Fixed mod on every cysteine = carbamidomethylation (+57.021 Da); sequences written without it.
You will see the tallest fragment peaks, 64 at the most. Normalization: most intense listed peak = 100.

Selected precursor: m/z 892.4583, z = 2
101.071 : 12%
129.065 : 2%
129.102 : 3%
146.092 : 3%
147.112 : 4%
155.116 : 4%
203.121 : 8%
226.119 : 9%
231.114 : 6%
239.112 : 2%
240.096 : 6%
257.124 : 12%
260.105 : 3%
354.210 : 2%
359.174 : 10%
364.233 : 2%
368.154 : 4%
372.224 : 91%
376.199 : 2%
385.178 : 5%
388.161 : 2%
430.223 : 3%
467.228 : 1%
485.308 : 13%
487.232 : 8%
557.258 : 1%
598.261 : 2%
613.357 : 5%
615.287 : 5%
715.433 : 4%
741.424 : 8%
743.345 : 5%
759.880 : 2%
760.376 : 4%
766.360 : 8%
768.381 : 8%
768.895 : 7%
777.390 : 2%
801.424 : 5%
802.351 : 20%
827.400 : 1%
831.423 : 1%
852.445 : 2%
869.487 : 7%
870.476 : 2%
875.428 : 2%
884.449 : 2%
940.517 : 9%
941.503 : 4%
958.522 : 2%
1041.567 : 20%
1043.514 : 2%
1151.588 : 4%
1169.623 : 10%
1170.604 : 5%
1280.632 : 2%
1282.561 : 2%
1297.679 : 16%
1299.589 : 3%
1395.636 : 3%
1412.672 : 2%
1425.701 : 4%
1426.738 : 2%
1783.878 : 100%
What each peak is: 147.112: y1, 372.224: y3, 485.308: y4, 613.357: y5, 741.424: y6, 869.487: y7, 940.517: y8, 1041.567: y9, 1169.623: y10, 1297.679: y11, 777.390: y13^2, 231.114: b2, 359.174: b3, 487.232: b4, 615.287: b5, 743.345: b6, 1299.589: b11, 1412.672: b12, 129.102: y1-H2O, 354.210: y3-H2O, 852.445: y7-NH3, 768.895: y13-NH3^2, 598.261: b5-NH3, 1282.561: b11-NH3, 203.121: a2, 226.119: internal PQ, 257.124: internal QQ, 260.105: internal MQ, 385.178: internal QQQ, 388.161: internal MQQ, 101.071: imm. Q
Assignment: VMQQQQTAQQQLPQK 0.99
PTMs: none
Molecular formula: C74H126N24O25S
Mass error: -1.5 ppm
Explained intensity: 58%
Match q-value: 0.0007
Neutral mass: 1782.902 Da

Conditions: Organism: Gallus gallus. The study compares the protein composition of mitotic chromosome scaffolds from chicken cells with the condensin subunit SMC2 switched on or off. It uses SILAC labelling so that both conditions are mixed and quantified within the same runs. Enzyme: trypsin. Acquisition instrument: LTQ Orbitrap Velos.